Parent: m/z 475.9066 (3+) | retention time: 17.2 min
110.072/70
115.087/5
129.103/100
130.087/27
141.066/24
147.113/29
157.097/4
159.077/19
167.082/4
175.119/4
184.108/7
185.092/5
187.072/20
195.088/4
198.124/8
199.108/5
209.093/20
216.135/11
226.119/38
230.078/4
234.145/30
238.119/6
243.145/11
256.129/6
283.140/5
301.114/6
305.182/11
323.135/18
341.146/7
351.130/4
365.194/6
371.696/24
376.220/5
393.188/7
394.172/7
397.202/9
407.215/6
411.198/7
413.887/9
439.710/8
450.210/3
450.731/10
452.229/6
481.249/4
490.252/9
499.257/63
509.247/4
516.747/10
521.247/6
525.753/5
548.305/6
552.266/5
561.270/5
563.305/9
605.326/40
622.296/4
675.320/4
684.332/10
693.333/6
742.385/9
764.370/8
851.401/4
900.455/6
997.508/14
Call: ADNKPSAHGATAASK (0.99)
Modified residues: none
Precursor error: -2.0 ppm
Cleavages seen: 13 of 14
Precursor neutral mass: 1424.698 Da
Ions assigned:
y1-H2O 129.103
H immonium 110.072
y11++ 499.257
y7 605.326
y2 234.145
y1 147.113
y1-NH3 130.087
y8++ 371.696
b2 187.072
a2 159.077
y11 997.508
internal NK 243.145
y3 305.182
y2-H2O 216.135
b11-H2O++ 516.747
b7 684.332
y10++ 450.731
y11-H2O++ 490.252
y12++ 563.305
y13+++ 413.887
y8 742.385
b9++ 439.710
internal PSAH 393.188
b8++ 411.198
y6 548.305
internal PSA-H2O 238.119
y14+++ 452.229
y10 900.455
y9++ 407.215
internal PSA 256.129
b3 301.114
internal PSAHGA 521.247
b11++ 525.753
b12++ 561.270
internal PS 185.092
b12-H2O++ 552.266
y4 376.220
internal DN 230.078
internal PS-H2O 167.082
internal PS-CO 157.097
internal HG 195.088
internal PSAHG 450.210

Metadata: Species sampled: Macrostomum lignano. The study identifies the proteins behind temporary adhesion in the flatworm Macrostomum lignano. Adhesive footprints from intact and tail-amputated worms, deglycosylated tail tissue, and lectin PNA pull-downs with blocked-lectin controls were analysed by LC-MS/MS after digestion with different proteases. Conditions of this sample: strain: DV1; material: tail tissue; extract: deglycosylated. Enzymatic digestion was performed using trypsin. MS/MS on Q Exactive, fragmentation by HCD.